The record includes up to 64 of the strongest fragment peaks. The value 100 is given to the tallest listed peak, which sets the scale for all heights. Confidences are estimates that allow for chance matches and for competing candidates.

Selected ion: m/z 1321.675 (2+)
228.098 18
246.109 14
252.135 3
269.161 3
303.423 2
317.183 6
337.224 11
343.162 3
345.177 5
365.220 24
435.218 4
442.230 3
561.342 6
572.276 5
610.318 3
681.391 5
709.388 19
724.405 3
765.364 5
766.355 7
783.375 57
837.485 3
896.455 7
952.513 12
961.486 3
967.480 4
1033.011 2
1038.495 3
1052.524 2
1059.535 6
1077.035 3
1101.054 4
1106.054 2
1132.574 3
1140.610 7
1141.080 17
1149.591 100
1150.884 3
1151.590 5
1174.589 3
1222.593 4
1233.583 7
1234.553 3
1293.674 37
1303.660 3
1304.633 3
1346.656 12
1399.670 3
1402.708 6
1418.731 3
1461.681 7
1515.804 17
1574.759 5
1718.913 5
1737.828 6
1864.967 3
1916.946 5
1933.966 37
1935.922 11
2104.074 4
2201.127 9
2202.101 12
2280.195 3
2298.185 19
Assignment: SSAVPPGLPVYLDLC(+71.04)YIPNHSNSK
Probability: 0.90
Mods: propionamide on C15 | Elemental formula: C119H184N30O36S | Calculated monoisotopic mass: 2641.3210 Da | Explained intensity: 70% | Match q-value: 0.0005 | Source protein: Microtubule-associated protein 1B (MAP1B, P46821) | Precursor neutral mass: 2641.335 Da
Fragment assignments:
435.22 y4
572.28 y5
783.38 y7
896.46 y8
1059.54 y9
1233.58 y10
1346.66 y11
1461.68 y12
1574.76 y13
1737.83 y14
1933.97 y16
967.48 y16^2
2104.07 y18
1052.52 y18^2
2201.13 y19
1101.05 y19^2
2298.19 y20
1149.59 y20^2
246.11 b3
345.18 b4
442.23 b5
709.39 b8
765.36 y7-H2O
766.36 y7-NH3
1916.95 y16-NH3
1141.08 y20-NH3^2
228.10 b3-H2O
317.18 a4
681.39 a8
252.14 internal-PPG
365.22 internal-AVPP
561.34 internal-PPGLPV

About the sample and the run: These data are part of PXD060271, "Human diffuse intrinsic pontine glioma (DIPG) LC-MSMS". Taxon: Homo sapiens. Recorded for this sample: material: cells; extract: anti-Flag immunoprecipitation. The proteins were cleaved with trypsin. Acquired on Q Exactive HF with HCD.